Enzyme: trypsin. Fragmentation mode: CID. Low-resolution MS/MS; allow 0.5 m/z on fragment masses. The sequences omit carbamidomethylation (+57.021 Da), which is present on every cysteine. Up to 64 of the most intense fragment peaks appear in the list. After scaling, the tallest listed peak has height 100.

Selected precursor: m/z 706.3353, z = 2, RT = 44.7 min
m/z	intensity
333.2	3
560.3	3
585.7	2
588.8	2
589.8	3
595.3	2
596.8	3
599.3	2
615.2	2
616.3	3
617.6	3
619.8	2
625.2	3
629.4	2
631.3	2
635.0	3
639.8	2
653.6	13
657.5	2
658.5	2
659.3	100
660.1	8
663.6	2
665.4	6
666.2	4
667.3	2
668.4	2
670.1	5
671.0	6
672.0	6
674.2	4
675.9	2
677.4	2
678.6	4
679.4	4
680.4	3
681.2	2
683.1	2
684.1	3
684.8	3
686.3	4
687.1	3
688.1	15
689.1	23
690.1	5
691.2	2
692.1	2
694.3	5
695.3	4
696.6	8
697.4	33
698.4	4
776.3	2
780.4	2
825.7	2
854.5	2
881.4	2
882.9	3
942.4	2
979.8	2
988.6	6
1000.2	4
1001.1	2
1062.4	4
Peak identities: y3 (333.2), y5 (560.3), b5-NH3 (615.2), b6 (689.1), b6 iso1 (690.1), p-H2O++ (697.4), b9-NH3 (1062.4)
Sequence: QLDQM[+15.9949]GYNIGTR (very likely)
Calculated mass: 1410.6562 Da; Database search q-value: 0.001; Residues whose order the peaks leave open: Q1-G6, N8-I9, G10-R12